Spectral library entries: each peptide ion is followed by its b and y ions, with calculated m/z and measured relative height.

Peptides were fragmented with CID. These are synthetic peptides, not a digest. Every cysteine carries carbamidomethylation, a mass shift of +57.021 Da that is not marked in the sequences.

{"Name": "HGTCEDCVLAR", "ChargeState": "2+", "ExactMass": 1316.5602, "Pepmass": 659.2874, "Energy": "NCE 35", "peaks": [[1180.509,999,"y10"],[1143.456,130,"b10"],[1123.487,878,"y9"],[1072.419,117,"b9"],[1022.439,448,"y8"],[959.335,140,"b8"],[862.409,224,"y7"],[860.266,57,"b7"],[733.366,285,"y6"],[700.236,470,"b6"],[618.339,801,"y5"],[590.758,51,"y10^2"],[585.209,124,"b5"],[572.232,22,"b10^2"],[562.247,19,"y9^2"],[536.713,12,"b9^2"],[511.723,114,"y8^2"],[480.171,12,"b8^2"],[458.309,61,"y4"],[456.166,41,"b4"],[430.637,10,"b7^2"],[367.187,4,"y6^2"],[359.240,113,"y3"],[296.135,64,"b3"],[293.108,1,"b5^2"],[246.156,65,"y2"],[195.088,231,"b2"]]}

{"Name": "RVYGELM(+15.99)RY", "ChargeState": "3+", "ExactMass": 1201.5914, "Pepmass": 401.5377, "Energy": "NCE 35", "peaks": [[784.366,8,"y6"],[727.344,8,"y5"],[718.388,47,"b6"],[605.304,765,"b5"],[598.302,402,"y4"],[511.266,264,"b8^2"],[485.218,999,"y3"],[476.262,218,"b4"],[474.218,24,"y7^2"],[433.215,101,"b7^2"],[419.240,309,"b3"],[392.687,500,"y6^2"],[364.176,30,"y5^2"],[359.698,225,"b6^2"],[338.182,180,"y2"],[303.156,184,"b5^2"],[299.655,724,"y4^2"],[256.177,147,"b2"],[243.112,89,"y3^2"],[238.634,70,"b4^2"],[210.124,14,"b3^2"],[182.081,140,"y1"]]}

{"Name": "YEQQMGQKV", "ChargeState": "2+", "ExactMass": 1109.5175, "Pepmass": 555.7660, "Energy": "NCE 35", "peaks": [[993.446,97,"b8"],[947.461,112,"y8"],[865.351,368,"b7"],[818.419,689,"y7"],[737.292,151,"b6"],[690.360,253,"y6"],[680.271,527,"b5"],[562.302,147,"y5"],[497.227,999,"b8^2"],[474.234,258,"y8^2"],[431.261,428,"y4"],[421.172,197,"b3"],[409.713,249,"y7^2"],[374.240,82,"y3"],[293.113,456,"b2"],[246.181,193,"y2"],[216.134,21,"y4^2"]]}

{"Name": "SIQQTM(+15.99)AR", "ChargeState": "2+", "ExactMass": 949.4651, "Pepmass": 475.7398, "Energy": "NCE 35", "peaks": [[863.440,2,"y7"],[776.361,25,"b7"],[750.356,390,"y6"],[705.324,78,"b6"],[622.298,356,"y5"],[558.288,124,"b5"],[494.239,223,"y4"],[432.224,138,"y7^2"],[393.191,99,"y3"],[375.682,999,"y6^2"],[329.182,142,"b3"],[247.623,17,"y4^2"],[246.156,97,"y2"],[201.123,138,"b2"],[175.119,35,"y1"]]}

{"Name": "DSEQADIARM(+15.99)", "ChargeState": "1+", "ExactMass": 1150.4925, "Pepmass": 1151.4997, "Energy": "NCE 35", "peaks": [[1036.473,999,"y9"],[986.454,332,"b9"],[949.441,25,"y8"],[830.353,38,"b8"],[820.398,147,"y7"],[759.316,62,"b7"],[692.340,9,"y6"],[646.231,19,"b6"],[621.302,29,"y5"],[531.205,14,"b5"],[506.276,328,"y4"],[460.167,9,"b4"],[393.191,6,"y3"],[332.109,1,"b3"]]}

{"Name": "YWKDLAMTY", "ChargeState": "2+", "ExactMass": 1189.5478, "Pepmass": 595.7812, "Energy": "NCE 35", "peaks": [[1027.492,65,"y8"],[1009.481,517,"b8"],[908.433,999,"b7"],[841.412,938,"y7"],[777.393,386,"b6"],[713.317,67,"y6"],[706.356,337,"b5"],[598.291,2,"y5"],[593.272,1,"b4"],[514.250,39,"y8^2"],[505.244,459,"b8^2"],[485.206,121,"y4"],[478.245,63,"b3"],[454.720,23,"b7^2"],[421.210,6,"y7^2"],[414.169,205,"y3"],[389.200,4,"b6^2"],[350.150,523,"b2"],[297.140,4,"b4^2"],[283.129,720,"y2"],[182.081,172,"y1"]]}

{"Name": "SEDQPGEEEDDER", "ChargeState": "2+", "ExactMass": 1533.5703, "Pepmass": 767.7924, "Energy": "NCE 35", "peaks": [[1360.466,10,"b12"],[1318.503,21,"y11"],[1231.423,75,"b11"],[1203.476,10,"y10"],[1116.396,26,"b10"],[1075.417,999,"y9"],[1001.369,57,"b9"],[978.365,51,"y8"],[921.343,27,"y7"],[872.327,36,"b8"],[792.301,136,"y6"],[743.284,60,"b7"],[724.276,7,"y12^2"],[663.258,86,"y5"],[659.755,95,"y11^2"],[614.242,9,"b6"],[602.242,68,"y10^2"],[557.220,10,"b5"],[538.212,142,"y9^2"],[534.215,99,"y4"],[489.686,2,"y8^2"],[461.175,32,"y7^2"],[460.167,160,"b4"],[419.188,37,"y3"],[332.109,51,"b3"],[304.162,98,"y2"],[217.082,13,"b2"]]}

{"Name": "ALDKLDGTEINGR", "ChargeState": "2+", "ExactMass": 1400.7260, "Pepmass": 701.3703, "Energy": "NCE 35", "peaks": [[1227.622,9,"b12"],[1217.612,40,"y11"],[1170.600,26,"b11"],[1102.585,29,"y10"],[1056.557,48,"b10"],[974.490,687,"y9"],[943.473,61,"b9"],[861.406,999,"y8"],[814.430,40,"b8"],[746.379,765,"y7"],[713.383,17,"b7"],[689.358,94,"y6"],[665.852,30,"y12^2"],[656.361,436,"b6"],[614.314,6,"b12^2"],[609.310,394,"y11^2"],[588.310,123,"y5"],[585.804,12,"b11^2"],[551.796,385,"y10^2"],[541.334,330,"b5"],[487.749,2,"y9^2"],[472.240,41,"b9^2"],[459.267,135,"y4"],[431.207,1,"y8^2"],[428.250,97,"b4"],[357.195,52,"b7^2"],[346.183,70,"y3"],[345.182,2,"y6^2"],[300.155,36,"b3"],[232.140,19,"y2"]]}

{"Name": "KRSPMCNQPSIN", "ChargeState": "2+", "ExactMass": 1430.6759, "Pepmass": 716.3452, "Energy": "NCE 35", "peaks": [[1303.588,63,"y11"],[1299.630,25,"b11"],[1186.546,14,"b10"],[1147.487,27,"y10"],[1099.514,10,"b9"],[1060.455,42,"y9"],[1002.461,357,"b8"],[963.402,25,"y8"],[874.402,65,"b7"],[832.362,16,"y7"],[760.359,5,"b6"],[672.331,59,"y6"],[652.298,136,"y11^2"],[650.318,999,"b11^2"],[600.329,71,"b5"],[593.776,131,"b10^2"],[558.288,73,"y5"],[550.260,39,"b9^2"],[501.734,43,"b8^2"],[469.288,24,"b4"],[430.230,136,"y4"],[372.235,15,"b3"],[333.177,3,"y3"],[285.203,22,"b2"],[246.145,6,"y2"]]}

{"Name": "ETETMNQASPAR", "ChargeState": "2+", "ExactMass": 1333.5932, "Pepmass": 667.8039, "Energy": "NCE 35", "peaks": [[1205.558,98,"y11"],[1160.489,81,"b11"],[1104.510,56,"y10"],[1089.452,19,"b10"],[992.399,356,"b9"],[975.468,410,"y9"],[905.367,239,"b8"],[874.420,186,"y8"],[834.330,59,"b7"],[743.379,444,"y7"],[706.271,33,"b6"],[629.337,313,"y6"],[603.283,212,"y11^2"],[592.228,109,"b5"],[552.759,174,"y10^2"],[501.278,434,"y5"],[488.237,68,"y9^2"],[461.188,97,"b4"],[437.714,66,"y8^2"],[430.241,898,"y4"],[372.193,29,"y7^2"],[360.140,17,"b3"],[343.209,999,"y3"],[315.172,8,"y6^2"],[246.156,26,"y2"],[231.098,46,"b2"]]}

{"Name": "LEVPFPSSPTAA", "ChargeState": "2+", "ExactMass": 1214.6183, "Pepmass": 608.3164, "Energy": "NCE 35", "peaks": [[1126.578,2,"b11"],[1102.542,2,"y11"],[1055.541,7,"b10"],[973.499,180,"y10"],[954.493,14,"b9"],[874.430,999,"y9"],[857.440,72,"b8"],[777.378,26,"y8"],[770.408,7,"b7"],[683.376,90,"b6"],[630.309,206,"y7"],[586.324,344,"b5"],[533.257,14,"y6"],[446.225,5,"y5"],[439.255,20,"b4"],[359.193,4,"y4"],[342.202,362,"b3"],[262.140,4,"y3"],[243.134,445,"b2"]]}

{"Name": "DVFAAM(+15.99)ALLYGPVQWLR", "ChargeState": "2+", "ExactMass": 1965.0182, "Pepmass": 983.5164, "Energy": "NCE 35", "peaks": [[1791.914,32,"b16"],[1678.830,29,"b15"],[1604.862,3,"y14"],[1533.825,9,"y13"],[1492.750,47,"b14"],[1462.787,20,"y12"],[1364.692,57,"b13"],[1315.752,25,"y11"],[1265.623,4,"b12"],[1244.715,56,"y10"],[1168.571,280,"b11"],[1131.631,145,"y9"],[1111.549,665,"b10"],[1018.547,399,"y8"],[948.486,301,"b9"],[926.003,12,"y16^2"],[876.469,33,"y15^2"],[855.484,999,"y7"],[835.402,161,"b8"],[798.462,378,"y6"],[767.416,20,"y13^2"],[731.897,2,"y12^2"],[722.318,34,"b7"],[701.409,4,"y5"],[658.380,9,"y11^2"],[651.281,11,"b6"],[602.341,91,"y4"],[509.777,4,"y8^2"],[504.245,8,"b5"],[474.282,67,"y3"],[433.208,8,"b4"],[362.171,5,"b3"],[288.203,7,"y2"]]}

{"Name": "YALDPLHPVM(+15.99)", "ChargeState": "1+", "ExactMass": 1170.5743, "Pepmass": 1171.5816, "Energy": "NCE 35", "peaks": [[1008.518,9,"y9"],[1006.536,242,"b9"],[937.481,29,"y8"],[907.467,29,"b8"],[824.397,27,"y7"],[810.414,999,"b7"],[709.370,373,"y6"],[673.356,29,"b6"],[612.317,3,"y5"],[560.271,6,"b5"],[499.233,47,"y4"],[463.219,30,"b4"],[362.174,30,"y3"],[348.192,42,"b3"]]}

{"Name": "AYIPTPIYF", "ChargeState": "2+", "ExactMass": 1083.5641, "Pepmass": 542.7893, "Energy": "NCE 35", "peaks": [[919.492,999,"b8"],[850.471,45,"y7"],[756.429,456,"b7"],[737.387,798,"y6"],[643.345,51,"b6"],[640.334,109,"y5"],[546.292,5,"b5"],[445.245,235,"b4"],[442.234,175,"y3"],[348.192,590,"b3"],[329.150,818,"y2"],[235.108,292,"b2"],[166.086,625,"y1"]]}